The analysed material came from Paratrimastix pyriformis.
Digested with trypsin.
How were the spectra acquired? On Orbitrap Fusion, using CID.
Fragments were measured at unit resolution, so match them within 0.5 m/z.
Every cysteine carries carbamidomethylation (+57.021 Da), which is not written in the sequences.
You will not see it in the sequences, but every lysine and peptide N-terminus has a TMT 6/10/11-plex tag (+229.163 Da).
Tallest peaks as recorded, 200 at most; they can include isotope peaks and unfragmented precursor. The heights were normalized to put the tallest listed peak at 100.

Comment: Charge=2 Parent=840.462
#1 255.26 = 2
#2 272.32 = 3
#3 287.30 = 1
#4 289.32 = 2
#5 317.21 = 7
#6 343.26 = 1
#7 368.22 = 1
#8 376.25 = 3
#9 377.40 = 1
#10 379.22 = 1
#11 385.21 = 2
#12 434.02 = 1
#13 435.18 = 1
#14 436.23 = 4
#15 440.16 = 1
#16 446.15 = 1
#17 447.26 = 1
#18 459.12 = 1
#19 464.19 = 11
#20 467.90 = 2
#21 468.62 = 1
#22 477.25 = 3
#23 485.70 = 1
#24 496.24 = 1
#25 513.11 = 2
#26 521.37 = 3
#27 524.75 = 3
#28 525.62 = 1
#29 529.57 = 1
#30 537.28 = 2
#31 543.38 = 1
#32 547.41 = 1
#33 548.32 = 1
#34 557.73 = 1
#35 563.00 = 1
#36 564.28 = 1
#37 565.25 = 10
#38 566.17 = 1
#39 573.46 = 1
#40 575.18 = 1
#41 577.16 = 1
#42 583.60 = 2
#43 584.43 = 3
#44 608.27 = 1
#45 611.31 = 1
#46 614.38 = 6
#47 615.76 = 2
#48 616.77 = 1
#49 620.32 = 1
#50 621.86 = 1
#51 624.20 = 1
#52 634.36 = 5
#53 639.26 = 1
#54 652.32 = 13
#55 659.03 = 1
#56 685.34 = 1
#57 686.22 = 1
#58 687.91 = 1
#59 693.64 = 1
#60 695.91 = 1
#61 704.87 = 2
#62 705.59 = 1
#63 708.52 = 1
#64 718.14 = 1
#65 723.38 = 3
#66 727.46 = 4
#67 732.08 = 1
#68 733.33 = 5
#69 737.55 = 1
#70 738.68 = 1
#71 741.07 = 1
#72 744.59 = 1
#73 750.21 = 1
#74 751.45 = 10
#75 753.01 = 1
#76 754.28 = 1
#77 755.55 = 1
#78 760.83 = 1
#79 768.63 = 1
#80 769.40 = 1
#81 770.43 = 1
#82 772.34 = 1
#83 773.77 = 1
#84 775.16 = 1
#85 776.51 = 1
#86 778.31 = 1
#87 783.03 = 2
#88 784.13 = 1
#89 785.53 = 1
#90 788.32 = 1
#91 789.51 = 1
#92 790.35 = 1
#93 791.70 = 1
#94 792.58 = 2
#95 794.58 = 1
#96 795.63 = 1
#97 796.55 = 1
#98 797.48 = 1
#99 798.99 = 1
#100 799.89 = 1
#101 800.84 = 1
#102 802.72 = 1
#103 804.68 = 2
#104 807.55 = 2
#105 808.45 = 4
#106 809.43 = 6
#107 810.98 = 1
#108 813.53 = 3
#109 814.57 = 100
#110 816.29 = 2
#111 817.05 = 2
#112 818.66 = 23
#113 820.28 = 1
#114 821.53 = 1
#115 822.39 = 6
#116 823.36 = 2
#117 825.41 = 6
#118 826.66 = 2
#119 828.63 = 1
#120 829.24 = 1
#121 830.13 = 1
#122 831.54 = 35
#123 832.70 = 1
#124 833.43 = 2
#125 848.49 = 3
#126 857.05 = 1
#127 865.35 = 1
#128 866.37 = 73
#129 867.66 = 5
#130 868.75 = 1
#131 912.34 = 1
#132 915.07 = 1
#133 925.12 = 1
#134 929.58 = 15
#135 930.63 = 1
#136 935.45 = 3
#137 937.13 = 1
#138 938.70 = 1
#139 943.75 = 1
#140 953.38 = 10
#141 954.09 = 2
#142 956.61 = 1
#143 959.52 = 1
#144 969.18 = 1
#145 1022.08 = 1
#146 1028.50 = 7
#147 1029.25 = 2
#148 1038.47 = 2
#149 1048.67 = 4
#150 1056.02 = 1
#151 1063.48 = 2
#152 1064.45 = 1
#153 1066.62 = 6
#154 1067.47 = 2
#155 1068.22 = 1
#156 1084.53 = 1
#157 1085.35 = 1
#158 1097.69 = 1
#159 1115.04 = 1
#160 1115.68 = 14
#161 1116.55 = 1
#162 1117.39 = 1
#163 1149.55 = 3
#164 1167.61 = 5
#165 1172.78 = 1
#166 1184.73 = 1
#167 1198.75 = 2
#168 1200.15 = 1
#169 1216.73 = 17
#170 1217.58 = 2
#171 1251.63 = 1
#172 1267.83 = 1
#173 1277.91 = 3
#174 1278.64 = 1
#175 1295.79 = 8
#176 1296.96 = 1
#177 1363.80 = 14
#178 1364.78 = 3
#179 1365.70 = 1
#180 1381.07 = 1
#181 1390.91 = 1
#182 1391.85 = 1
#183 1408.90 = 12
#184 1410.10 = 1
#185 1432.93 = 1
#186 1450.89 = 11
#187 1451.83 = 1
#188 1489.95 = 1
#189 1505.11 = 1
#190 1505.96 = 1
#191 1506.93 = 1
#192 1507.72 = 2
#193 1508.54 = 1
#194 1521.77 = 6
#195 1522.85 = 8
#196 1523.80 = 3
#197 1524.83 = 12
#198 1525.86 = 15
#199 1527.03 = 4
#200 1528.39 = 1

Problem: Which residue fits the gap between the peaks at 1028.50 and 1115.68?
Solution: The observed gap, 87.18, agrees with the residue mass of serine (S), 87.03.

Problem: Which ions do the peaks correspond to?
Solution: 814.57 y7; 866.37 b6; 831.54 precursor-18^2; 1216.73 y11; 929.58 y8; 1115.68 y10; 1363.80 y12; 652.32 b4; 1408.90 b11; 464.19 b2; 565.25 b3; 751.45 b5; 953.38 b7; 1295.79 b10; 317.21 b1; 1028.50 y9; 614.38 y5; 1066.62 b8; 634.36 b4-18; 733.33 b5-18; 1167.61 b9; 436.23 a2; 727.46 y6; 1048.67 b8-18; 935.45 b7-18; 723.38 a5; 1149.55 b9-18; 1364.78 y12 iso1; 848.49 b6-18; 272.32 y2; 255.26 y2-17; 289.32 a1; 537.28 a3; 385.21 y3; 1067.47 b8 iso1; 1217.58 y11 iso1; 566.17 b3 iso1; 1296.96 b10 iso1; 1410.10 b11 iso1; 930.63 y8 iso1; 1116.55 y10 iso1

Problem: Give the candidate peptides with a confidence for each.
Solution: {"SFTSVDSLTQLPR": "99%"}

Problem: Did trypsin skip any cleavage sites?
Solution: It has none.

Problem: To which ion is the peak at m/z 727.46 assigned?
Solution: m/z 727.46 corresponds to y6, i.e. the last 6 residues (LTQLPR), charge 1+.

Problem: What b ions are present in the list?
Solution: b1, b2, b3, b4, b5, b6, b7, b8, b9, b10 and b11.